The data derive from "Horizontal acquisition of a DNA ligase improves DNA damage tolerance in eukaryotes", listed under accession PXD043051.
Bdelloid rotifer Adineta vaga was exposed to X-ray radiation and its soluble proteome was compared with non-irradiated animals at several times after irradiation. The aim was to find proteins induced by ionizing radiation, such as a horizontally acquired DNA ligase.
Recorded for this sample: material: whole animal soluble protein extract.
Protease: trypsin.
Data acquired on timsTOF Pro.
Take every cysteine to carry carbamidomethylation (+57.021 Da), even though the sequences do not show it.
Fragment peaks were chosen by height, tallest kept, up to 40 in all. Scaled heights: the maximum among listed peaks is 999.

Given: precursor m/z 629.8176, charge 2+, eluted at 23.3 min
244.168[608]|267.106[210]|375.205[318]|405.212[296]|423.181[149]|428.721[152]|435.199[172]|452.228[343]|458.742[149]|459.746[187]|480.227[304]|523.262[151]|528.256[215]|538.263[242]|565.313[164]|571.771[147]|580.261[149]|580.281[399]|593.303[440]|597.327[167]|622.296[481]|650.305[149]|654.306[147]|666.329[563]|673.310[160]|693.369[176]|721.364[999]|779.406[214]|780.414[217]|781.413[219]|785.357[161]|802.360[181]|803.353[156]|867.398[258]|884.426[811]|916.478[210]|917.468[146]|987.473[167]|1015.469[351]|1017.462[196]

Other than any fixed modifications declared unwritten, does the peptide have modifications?
None.

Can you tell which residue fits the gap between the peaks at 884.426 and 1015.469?
The residue mass of methionine (M) is 131.040, which matches the gap of 131.043.

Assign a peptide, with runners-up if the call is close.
{"VNEHLQYMPK": "very high"}

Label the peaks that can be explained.
721.36 [b6], 884.43 [b7], 244.17 [y2], 666.33 [y5], 593.30 [b5], 580.28 [y9++], 1015.47 [b8], 452.23 [a4], 375.21 [y3], 480.23 [b4], 405.21 [LQY internal], 867.40 [b7-NH3], 538.26 [y4], 781.41 [y6 2nd isotope], 780.41 [y6 isotope], 779.41 [y6], 916.48 [y7], 693.37 [a6], 987.47 [a8], 565.31 [a5], 523.26 [y8++], 458.74 [y7++], 571.77 [y9-NH3++]